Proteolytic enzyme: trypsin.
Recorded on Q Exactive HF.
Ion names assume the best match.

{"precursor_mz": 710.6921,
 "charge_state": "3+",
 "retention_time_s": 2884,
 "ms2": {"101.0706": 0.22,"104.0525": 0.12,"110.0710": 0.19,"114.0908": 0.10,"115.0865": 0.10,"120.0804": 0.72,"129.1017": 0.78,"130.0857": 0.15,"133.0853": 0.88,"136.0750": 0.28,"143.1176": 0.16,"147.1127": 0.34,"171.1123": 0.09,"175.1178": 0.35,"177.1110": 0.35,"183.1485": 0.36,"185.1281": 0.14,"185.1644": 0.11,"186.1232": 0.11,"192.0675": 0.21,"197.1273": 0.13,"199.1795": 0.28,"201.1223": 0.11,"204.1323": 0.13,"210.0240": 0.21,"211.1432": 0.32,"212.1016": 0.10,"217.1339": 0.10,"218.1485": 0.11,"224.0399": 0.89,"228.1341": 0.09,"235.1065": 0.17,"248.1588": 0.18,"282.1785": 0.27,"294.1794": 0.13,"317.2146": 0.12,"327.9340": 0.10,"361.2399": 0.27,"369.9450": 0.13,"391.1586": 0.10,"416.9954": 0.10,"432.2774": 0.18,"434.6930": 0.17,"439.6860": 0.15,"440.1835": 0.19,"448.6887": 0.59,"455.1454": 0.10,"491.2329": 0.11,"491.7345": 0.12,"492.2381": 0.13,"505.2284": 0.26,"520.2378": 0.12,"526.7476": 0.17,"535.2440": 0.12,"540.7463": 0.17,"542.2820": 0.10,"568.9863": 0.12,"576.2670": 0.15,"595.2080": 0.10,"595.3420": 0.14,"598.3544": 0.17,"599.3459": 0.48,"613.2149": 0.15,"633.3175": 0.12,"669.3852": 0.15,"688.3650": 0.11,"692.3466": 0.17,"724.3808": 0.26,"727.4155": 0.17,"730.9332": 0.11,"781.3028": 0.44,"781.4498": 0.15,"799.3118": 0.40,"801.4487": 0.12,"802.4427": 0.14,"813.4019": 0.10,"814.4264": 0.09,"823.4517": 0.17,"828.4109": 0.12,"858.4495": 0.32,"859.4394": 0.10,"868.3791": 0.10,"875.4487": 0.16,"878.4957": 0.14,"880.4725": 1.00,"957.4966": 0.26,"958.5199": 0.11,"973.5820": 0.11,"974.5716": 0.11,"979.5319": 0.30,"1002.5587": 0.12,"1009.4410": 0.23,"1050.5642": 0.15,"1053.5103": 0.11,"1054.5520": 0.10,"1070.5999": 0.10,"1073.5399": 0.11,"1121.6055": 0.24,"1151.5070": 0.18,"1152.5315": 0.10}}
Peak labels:
  110.0710 immonium H
  129.1017 y1-H2O
  130.0857 y1-NH3
  136.0750 immonium Y
  147.1127 y1
  228.1341 internal-AVG
  248.1588 y2
  282.1785 internal-PLA
  361.2399 y3
  391.1586 b8-H2O++
  432.2774 y4
  439.6860 b9-H2O++
  448.6887 b9++
  455.1454 b4
  505.2284 b10++
  540.7463 b11++
  576.2670 b12++
  595.2080 b6-H2O
  595.3420 y5
  613.2149 b6
  724.3808 y6
  781.3028 b8-H2O
  799.3118 b8
  823.4517 y7
  880.4725 y8
  979.5319 y9
  1009.4410 b10
  1050.5642 y10
  1121.6055 y11
  1151.5070 b12
Candidate: SDHDTGVSPLAAVGVEYALTK, probability 99%
PTMs: none
Formula: C93H148N24O33
Theoretical neutral mass: 2129.0641 Da
Share of listed intensity explained: 39%
Cleavages seen: 15 of 20
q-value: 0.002
Order not fixed by the main ion series: S1-D4, T5-G6, V7-S8